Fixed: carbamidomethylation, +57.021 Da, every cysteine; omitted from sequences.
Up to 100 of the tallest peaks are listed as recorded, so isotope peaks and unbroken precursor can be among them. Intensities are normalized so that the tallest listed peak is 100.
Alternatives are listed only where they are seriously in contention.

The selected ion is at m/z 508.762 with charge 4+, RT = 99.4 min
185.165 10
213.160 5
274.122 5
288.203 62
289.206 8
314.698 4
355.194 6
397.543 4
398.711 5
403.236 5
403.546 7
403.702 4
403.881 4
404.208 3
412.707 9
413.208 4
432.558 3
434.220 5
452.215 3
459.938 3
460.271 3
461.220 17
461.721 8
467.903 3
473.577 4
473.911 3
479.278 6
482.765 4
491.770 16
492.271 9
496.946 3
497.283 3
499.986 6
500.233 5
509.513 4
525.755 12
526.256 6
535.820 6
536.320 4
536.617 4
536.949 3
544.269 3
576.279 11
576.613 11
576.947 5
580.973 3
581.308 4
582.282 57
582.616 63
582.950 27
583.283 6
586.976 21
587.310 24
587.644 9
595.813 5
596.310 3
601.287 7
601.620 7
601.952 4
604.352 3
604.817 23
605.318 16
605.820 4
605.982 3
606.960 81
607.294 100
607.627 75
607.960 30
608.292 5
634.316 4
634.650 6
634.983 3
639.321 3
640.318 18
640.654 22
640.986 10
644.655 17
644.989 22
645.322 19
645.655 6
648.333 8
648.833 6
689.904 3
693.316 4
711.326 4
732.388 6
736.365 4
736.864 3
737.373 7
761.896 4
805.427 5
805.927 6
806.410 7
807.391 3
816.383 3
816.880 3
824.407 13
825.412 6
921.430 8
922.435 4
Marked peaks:
288.203  y(2)
732.388  y(6)
491.770  y(8)^2
604.817  y(10)^2
403.546  y(10)^3
648.333  y(11)^2
432.558  y(11)^3
761.896  y(14)^2
586.976  y(16)^3
640.318  y(17)^3
274.122  b(2)
737.373  b(7)
824.407  b(8)
412.707  b(8)^2
525.755  b(10)^2
434.220  b(12)^3
467.903  b(13)^3
582.282  b(16)^3
482.765  y(8)-H2O^2
595.813  y(10)-H2O^2
639.321  y(11)-H2O^2
403.702  b(8)-H2O^2
289.206  y(2) isotope
403.881  y(10)^3 isotope
413.208  b(8)^2 isotope
492.271  y(8)^2 isotope
526.256  b(10)^2 isotope
582.616  b(16)^3 isotope
582.950  b(16)^3 2nd isotope
583.283  b(16)^3 3rd isotope
587.310  y(16)^3 isotope
587.644  y(16)^3 2nd isotope
596.310  y(10)-H2O^2 isotope
605.318  y(10)^2 isotope
605.820  y(10)^2 2nd isotope
640.654  y(17)^3 isotope
640.986  y(17)^3 2nd isotope
648.833  y(11)^2 isotope
825.412  b(8) isotope
Best match: LCVHGGLSPEIHTLDDIR
Posterior probability: 99%
Chemical formula: C87H142N26O28S
Theoretical neutral mass: 2031.0208 Da
Matched intensity: 46%
Bond coverage: 9 of 17
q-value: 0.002
Specificity: one end was not made by the enzyme

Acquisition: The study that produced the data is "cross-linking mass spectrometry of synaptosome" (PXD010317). The sample material stems from Mus musculus. Experimental condition: run type: fraction series; strain: C57BL/6; material: hippocampus; extract: synaptosome fraction; treatment: DSSO cross-linking; fraction: SCX fraction 18. Peptides were generated by digestion with trypsin. Fragmentation by CID; spectra measured on LTQ Orbitrap Elite.